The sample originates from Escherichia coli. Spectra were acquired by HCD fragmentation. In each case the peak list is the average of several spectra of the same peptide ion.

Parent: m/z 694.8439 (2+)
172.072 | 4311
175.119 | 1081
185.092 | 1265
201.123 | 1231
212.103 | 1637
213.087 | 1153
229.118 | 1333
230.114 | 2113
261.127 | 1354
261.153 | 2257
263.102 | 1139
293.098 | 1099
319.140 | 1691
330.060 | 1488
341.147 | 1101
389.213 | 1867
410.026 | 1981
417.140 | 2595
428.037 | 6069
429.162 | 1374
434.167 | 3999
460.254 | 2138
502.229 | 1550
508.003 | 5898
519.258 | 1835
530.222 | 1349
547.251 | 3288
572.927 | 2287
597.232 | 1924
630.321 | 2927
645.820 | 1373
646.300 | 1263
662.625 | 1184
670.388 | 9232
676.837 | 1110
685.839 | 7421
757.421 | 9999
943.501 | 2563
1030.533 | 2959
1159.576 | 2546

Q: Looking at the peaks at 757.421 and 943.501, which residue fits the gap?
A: The step is 186.080; tryptophan (W) has residue mass 186.079 and matches it.

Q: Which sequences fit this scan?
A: QTESWSPLAQGGK
Estimated confidence: 0.99
Competing matches: none

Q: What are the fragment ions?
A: 185.092 = internal SP; 212.103 = b2-H2O; 213.087 = b2-NH3; 230.114 = b2; 261.153 = y3; 341.147 = b3-H2O; 389.213 = y4; 429.162 = b4-NH3; 460.254 = y5; 670.388 = y7; 685.839 = p-H2O++; 757.421 = y8; 943.501 = y9; 1030.533 = y10; 1159.576 = y11

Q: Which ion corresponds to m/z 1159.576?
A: The m/z 1159.576 peak is y11, meaning the last 11 residues (ESWSPLAQGGK), charge 1+.

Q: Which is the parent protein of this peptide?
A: Methylglyoxal reductase DkgA (dkgA, Q46857), residues 182 to 194.

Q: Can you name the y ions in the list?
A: y3, y4, y5, y7, y8, y9, y10 and y11.

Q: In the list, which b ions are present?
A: b2.